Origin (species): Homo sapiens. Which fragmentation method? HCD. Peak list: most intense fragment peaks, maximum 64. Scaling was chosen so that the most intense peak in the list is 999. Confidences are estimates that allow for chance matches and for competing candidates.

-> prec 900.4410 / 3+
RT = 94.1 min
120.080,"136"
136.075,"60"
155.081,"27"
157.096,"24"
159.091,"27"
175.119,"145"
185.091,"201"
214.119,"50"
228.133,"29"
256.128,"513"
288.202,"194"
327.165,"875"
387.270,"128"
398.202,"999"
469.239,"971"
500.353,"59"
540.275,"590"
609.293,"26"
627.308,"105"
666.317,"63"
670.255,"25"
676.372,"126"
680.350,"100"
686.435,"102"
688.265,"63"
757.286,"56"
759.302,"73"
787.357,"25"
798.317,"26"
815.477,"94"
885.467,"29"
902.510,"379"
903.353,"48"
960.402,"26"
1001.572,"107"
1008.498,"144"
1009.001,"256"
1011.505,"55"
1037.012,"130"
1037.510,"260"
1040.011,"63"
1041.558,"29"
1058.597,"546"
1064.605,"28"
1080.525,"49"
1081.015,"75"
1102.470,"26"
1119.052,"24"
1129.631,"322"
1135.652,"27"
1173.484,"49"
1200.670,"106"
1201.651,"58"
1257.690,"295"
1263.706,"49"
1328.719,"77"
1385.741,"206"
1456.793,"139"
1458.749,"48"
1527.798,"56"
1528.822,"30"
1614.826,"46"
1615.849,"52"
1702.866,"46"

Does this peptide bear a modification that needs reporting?
Yes, modified as follows: acetylation on the N-terminus and carbamidomethylation on C12.

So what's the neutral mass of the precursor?
The value is 2698.301 Da, the product of (m/z − 1.00728) and 3.

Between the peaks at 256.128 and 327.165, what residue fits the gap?
A difference of 71.037 is observed; it matches alanine (A), residue mass 71.037.

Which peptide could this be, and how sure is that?
  [Acetyl]-AAAAAAASGPGC[Carbamidomethyl]SSAAGAGAAGVSEWLVLR (confidence 99%)

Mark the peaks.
{"155.081": "int(GP)", "157.096": "a2", "159.091": "Imm-W", "175.119": "y1", "185.091": "b2", "214.119": "int(AAA)", "228.133": "a3", "256.128": "b3", "288.202": "y2", "327.165": "b4", "387.270": "y3", "398.202": "b5", "469.239": "b6", "500.353": "y4", "540.275": "b7", "609.293": "b8-H2O", "627.308": "b8", "666.317": "b9-H2O", "686.435": "y5", "815.477": "y6", "902.510": "y7", "1001.572": "y8", "1008.498": "y21^2", "1009.001": "y21^2 isotope", "1037.012": "y22^2", "1037.510": "y22^2 isotope", "1058.597": "y9", "1080.525": "y23^2", "1129.631": "y10", "1200.670": "y11", "1257.690": "y12", "1328.719": "y13", "1385.741": "y14", "1456.793": "y15"}

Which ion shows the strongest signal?
The peak at m/z 398.202 comes from b5, that is, the first 5 residues (AAAAA), charge 1+.

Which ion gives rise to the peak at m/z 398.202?
Peak at m/z 398.202, assigned b5: the first 5 residues (AAAAA), charge 1+.

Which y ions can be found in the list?
y1, y2, y3, y4, y5, y6, y7, y8, y9, y10, y11, y12, y13, y14, y15, y21, y22 and y23.